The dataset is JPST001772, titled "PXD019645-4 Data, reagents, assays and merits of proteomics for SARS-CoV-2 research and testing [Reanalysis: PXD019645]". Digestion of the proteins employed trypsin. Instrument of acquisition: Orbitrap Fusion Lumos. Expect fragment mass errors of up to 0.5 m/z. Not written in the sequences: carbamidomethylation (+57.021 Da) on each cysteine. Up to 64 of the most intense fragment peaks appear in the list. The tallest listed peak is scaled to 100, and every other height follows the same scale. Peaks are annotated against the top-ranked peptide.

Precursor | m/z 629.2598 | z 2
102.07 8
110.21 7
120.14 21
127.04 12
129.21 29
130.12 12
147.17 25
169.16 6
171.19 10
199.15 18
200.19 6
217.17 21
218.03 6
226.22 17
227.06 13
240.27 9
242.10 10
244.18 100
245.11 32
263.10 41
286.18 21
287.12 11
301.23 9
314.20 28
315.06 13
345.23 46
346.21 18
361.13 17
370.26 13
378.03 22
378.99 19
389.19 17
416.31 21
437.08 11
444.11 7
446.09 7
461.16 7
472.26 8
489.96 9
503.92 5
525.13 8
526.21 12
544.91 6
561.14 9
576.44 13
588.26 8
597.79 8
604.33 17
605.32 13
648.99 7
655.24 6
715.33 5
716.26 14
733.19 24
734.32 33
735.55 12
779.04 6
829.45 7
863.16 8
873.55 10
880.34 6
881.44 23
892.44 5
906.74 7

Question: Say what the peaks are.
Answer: 244.18 -> y2; 345.23 -> y3; 263.10 -> b2; 129.21 -> y1-H2O; 147.17 -> y1; 378.03 -> b3; 120.14 -> F immonium; 226.22 -> y2-H2O; 604.33 -> y5; 525.13 -> b4; 880.34 -> y7; 715.33 -> y6-H2O

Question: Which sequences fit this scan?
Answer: M(ox)DDFECVTPK (prob. 0.99)

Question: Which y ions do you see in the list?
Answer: y1, y2, y3, y5 and y7.

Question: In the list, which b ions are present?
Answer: b2, b3 and b4.

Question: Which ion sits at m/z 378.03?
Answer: That peak, m/z 378.03, is b3: the first 3 residues (MDD), charge 1+.